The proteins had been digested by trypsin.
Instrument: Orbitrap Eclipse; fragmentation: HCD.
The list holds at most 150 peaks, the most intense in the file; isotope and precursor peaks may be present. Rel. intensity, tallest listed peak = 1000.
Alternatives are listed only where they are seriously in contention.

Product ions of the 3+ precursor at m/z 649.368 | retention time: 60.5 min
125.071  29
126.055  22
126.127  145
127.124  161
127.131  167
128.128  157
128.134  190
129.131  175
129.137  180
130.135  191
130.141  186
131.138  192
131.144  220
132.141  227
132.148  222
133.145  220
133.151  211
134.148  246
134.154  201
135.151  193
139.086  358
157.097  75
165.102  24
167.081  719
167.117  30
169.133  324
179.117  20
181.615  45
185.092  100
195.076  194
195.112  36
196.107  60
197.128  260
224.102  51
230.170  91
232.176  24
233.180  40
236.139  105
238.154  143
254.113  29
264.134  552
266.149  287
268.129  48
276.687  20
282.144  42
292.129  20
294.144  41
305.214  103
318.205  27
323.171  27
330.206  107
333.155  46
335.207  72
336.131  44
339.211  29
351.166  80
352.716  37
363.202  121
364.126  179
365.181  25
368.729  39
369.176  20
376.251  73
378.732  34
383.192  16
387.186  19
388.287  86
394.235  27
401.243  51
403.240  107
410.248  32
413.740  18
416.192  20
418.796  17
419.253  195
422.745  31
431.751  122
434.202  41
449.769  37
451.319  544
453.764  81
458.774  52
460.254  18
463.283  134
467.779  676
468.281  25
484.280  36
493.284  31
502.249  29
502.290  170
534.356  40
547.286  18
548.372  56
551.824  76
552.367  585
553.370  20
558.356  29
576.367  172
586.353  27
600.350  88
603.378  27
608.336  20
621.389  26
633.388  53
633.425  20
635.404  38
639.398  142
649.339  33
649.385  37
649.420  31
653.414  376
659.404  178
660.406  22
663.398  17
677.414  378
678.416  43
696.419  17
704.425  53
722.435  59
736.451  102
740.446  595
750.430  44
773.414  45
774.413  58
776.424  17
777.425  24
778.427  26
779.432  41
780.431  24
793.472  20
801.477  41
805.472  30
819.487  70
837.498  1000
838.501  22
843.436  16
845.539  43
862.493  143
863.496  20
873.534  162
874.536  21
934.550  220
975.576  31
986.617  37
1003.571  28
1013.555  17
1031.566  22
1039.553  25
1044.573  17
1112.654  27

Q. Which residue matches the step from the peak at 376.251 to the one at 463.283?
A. Spacing 87.032 -> serine (S), residue mass 87.032.

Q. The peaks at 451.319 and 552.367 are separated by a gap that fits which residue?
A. For a gap of 101.048, the match is threonine (T), with residue mass 101.048.

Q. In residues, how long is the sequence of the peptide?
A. Residue count: 13.

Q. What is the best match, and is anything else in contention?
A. (+304.21)-ASITPVLGS(+79.97)PSTK(+304.21)
Reliability: near certain
Also possible: n/a

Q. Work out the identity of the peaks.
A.
- reporter ion, 126.127
- reporter ion, 127.124
- reporter ion, 127.131
- reporter ion, 128.128
- reporter ion, 128.134
- reporter ion, 129.131
- reporter ion, 129.137
- reporter ion, 130.135
- reporter ion, 130.141
- reporter ion, 131.138
- reporter ion, 131.144
- reporter ion, 132.141
- reporter ion, 132.148
- reporter ion, 133.145
- reporter ion, 133.151
- reporter ion, 134.148
- reporter ion, 134.154
- reporter ion, 135.151
- y2++, 276.687
- tag ion, 305.214
- y4++, 368.729
- b1, 376.251
- y5-H3PO4++, 403.240
- y6-H3PO4++, 431.751
- y1, 451.319
- b2, 463.283
- y2-H2O, 534.356
- a3, 548.372
- y2, 552.367
- y2 M+1, 553.370
- b3-H2O, 558.356
- b3, 576.367
- y9-H3PO4++, 586.353
- y3-H2O, 621.389
- y3, 639.398
- a4, 649.420
- b4-H2O, 659.404
- b4-H2O M+1, 660.406
- b4, 677.414
- b4 M+1, 678.416
- y4, 736.451
- y5-H3PO4, 805.472
- a6, 845.539
- y6-H3PO4, 862.493
- y6-H3PO4 M+1, 863.496
- b6, 873.534
- b6 M+1, 874.536
- y7-H3PO4, 975.576
- b7, 986.617
- b9-H3PO4, 1112.654

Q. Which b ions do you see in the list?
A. b1, b2, b3, b4, b6 and b7.